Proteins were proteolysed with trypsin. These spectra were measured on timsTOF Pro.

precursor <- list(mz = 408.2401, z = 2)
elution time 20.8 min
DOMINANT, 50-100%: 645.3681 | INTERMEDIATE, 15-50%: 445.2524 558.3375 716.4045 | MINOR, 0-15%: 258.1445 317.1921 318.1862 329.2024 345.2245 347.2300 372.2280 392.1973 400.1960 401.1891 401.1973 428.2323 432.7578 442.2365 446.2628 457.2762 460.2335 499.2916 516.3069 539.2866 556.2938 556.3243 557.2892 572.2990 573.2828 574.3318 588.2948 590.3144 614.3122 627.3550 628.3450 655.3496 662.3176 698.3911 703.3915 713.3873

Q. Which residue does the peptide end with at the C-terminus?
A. The residue is arginine (R).

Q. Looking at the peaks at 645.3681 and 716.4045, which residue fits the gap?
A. The step is 71.0364; alanine (A) has residue mass 71.0371 and matches it.

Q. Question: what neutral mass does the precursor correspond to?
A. Result 814.466 Da; calc: (m/z − 1.00728) × 2.

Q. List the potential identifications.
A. VASIQAAR
Estimated probability: 0.99

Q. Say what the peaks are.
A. 317.19 = y3, 445.25 = y4, 558.34 = y5, 645.37 = y6, 716.40 = y7, 258.14 = b3, 499.29 = b5, 627.36 = y6-H2O, 628.35 = y6-NH3, 698.39 = y7-H2O